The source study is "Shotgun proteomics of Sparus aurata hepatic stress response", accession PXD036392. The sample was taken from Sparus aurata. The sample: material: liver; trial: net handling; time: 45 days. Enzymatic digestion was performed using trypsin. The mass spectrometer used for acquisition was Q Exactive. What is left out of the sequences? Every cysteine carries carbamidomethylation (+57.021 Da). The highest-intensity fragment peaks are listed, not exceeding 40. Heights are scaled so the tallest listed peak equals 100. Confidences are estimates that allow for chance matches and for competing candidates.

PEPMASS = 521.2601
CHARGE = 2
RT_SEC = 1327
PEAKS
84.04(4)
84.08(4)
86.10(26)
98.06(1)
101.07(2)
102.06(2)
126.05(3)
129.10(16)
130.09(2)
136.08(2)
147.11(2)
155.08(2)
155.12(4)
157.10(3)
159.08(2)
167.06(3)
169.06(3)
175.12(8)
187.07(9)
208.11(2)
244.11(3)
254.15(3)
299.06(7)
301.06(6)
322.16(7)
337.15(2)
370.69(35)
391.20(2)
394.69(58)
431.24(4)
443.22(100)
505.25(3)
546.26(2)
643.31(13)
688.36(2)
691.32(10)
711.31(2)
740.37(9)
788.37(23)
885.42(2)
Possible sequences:
* GVPPGECAVR	99%
Modified residues: only the fixed ones
Elemental formula: C43H72N14O14S
Theoretical neutral mass: 1040.5073 Da
Precursor error: -1.6 ppm
Explained intensity: 63%
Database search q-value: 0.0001
Order not fixed by the main ion series: G1-V2, G5-E6, C7-V9
Peaks accounted for:
84.04 → Imm-E-H2O
102.06 → Imm-E
129.10 → a2
155.08 → int(PG)
157.10 → b2
159.08 → int(GE-CO)
169.06 → int(GE-H2O)
175.12 → y1
187.07 → int(GE)
254.15 → b3
394.69 → y7++
443.22 → y8++
505.25 → y4
691.32 → y6
788.37 → y7
885.42 → y8